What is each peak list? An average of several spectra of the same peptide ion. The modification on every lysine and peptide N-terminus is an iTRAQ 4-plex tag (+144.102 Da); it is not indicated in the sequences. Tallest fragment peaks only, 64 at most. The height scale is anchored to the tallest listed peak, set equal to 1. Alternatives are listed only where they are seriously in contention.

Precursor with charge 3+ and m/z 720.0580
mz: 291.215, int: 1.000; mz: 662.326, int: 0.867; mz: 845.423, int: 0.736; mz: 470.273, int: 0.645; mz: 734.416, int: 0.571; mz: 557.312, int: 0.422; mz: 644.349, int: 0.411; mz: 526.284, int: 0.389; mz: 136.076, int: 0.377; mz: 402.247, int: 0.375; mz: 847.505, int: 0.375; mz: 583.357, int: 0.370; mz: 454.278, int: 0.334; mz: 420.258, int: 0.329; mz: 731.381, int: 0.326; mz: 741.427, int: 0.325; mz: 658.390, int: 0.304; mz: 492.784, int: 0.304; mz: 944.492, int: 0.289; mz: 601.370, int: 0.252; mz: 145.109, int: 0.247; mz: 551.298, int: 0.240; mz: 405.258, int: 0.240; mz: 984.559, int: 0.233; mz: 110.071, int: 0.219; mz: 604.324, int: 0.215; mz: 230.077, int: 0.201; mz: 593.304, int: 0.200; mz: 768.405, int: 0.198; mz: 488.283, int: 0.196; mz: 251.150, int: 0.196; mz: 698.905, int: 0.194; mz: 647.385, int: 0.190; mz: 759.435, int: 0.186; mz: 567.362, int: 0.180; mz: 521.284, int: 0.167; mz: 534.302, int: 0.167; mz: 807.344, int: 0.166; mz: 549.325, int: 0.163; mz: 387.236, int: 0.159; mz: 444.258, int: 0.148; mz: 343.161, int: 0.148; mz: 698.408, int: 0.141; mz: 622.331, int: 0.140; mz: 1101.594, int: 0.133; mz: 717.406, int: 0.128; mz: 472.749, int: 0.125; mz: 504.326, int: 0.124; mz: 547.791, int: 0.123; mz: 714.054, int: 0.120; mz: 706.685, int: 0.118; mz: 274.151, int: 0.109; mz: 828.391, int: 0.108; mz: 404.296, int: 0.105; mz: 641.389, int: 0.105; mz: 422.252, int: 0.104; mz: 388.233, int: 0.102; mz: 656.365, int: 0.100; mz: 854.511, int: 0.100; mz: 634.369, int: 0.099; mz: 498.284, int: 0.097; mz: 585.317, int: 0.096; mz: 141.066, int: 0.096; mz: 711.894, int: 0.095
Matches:
1. ELTIGTLNDLVNSSHEK: near certain
Modifications: only the fixed ones | Intensity explained: 50% | Bonds covered: 14 of 16
Annotated peaks:
ion	m/z
Imm-H	110.071
whole tag	145.109
internal ND	230.077
b1	274.151
y1	291.215
internal LND	343.161
b2	387.236
y2-H2O	402.247
y2	420.258
b3-H2O	470.273
y7^2	472.749
b3	488.283
y3	557.312
b4-H2O	583.357
b4	601.370
y4	644.349
b5	658.390
precursor-H2O^3	714.054
y5	731.381
b6-H2O	741.427
b6	759.435
y6-NH3	828.391
y6	845.423
b7-H2O	854.511
y7	944.492
b9	1101.594

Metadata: The sample under study is from Plasmodium falciparum. Note that fragmentation was by HCD.